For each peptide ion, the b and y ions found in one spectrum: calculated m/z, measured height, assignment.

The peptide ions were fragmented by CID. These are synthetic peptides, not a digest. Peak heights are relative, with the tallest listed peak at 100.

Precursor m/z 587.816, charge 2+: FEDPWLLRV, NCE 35
274.187 = 10 [y2]
277.118 = 13 [b2]
343.721 = 3 [y5^2]
387.271 = 12 [y3]
392.145 = 31 [b3]
449.761 = 16 [y7^2]
489.198 = 3 [b4]
500.355 = 14 [y4]
514.282 = 8 [y8^2]
529.277 = 100 [b8^2]
675.277 = 2 [b5]
686.435 = 3 [y5]
783.488 = 35 [y6]
788.361 = 8 [b6]
898.515 = 27 [y7]
901.445 = 10 [b7]
1027.557 = 1 [y8]
1057.547 = 3 [b8]

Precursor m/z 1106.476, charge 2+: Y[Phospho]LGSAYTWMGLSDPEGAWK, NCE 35
333.192 = 5 [y2]
461.251 = 7 [y4]
501.174 = 4 [b4]
501.748 = 3 [y9^2]
530.259 = 2 [y10^2]
572.212 = 1 [b5]
590.293 = 2 [y5]
687.346 = 75 [y6]
688.819 = 10 [y12^2]
735.275 = 8 [b6]
739.343 = 1 [y13^2]
802.373 = 23 [y7]
820.874 = 2 [y14^2]
836.323 = 13 [b7]
856.393 = 4 [y15^2]
889.405 = 62 [y8]
899.909 = 2 [y16^2]
928.420 = 13 [y17^2]
984.962 = 4 [y18^2]
1002.489 = 20 [y9]
1022.402 = 21 [b8]
1059.510 = 100 [y10]
1153.442 = 32 [b9]
1190.551 = 67 [y11]
1210.464 = 6 [b10]
1323.548 = 27 [b11]
1376.630 = 60 [y12]
1410.580 = 8 [b12]
1477.678 = 64 [y13]
1525.607 = 33 [b13]
1622.660 = 3 [b14]
1640.741 = 28 [y14]
1711.778 = 12 [y15]
1751.702 = 4 [b15]
1798.811 = 1 [y16]
1808.724 = 2 [b16]
1879.761 = 6 [b17]

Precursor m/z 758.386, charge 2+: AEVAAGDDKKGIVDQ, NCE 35
262.103 = 3 [y2]
300.155 = 7 [b3]
361.172 = 3 [y3]
371.193 = 6 [b4]
429.204 = 4 [b9^2]
442.230 = 6 [b5]
493.251 = 2 [b10^2]
499.251 = 3 [b6]
509.264 = 1 [y9^2]
531.277 = 2 [y5]
537.775 = 3 [y10^2]
573.293 = 11 [y11^2]
578.304 = 5 [b12^2]
608.812 = 11 [y12^2]
614.278 = 8 [b7]
627.838 = 7 [b13^2]
658.346 = 43 [y13^2]
659.372 = 15 [y6]
685.352 = 100 [b14^2]
722.868 = 11 [y14^2]
729.305 = 15 [b8]
787.467 = 23 [y7]
857.400 = 3 [b9]
902.494 = 7 [y8]
985.495 = 7 [b10]
1017.521 = 5 [y9]
1042.516 = 1 [b11]
1074.543 = 23 [y10]
1145.580 = 11 [y11]
1155.600 = 13 [b12]
1216.617 = 6 [y12]
1254.669 = 9 [b13]
1369.696 = 2 [b14]

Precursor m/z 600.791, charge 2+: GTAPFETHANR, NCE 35
175.119 = 3 [y1]
289.162 = 2 [y2]
360.199 = 5 [y3]
437.712 = 3 [y7^2]
474.235 = 2 [b5]
486.238 = 100 [y8^2]
497.258 = 8 [y4]
513.736 = 2 [b10^2]
521.757 = 25 [y9^2]
572.281 = 4 [y10^2]
727.348 = 6 [y6]
841.384 = 2 [b8]
874.417 = 3 [y7]
912.421 = 2 [b9]
971.469 = 10 [y8]
1026.464 = 2 [b10]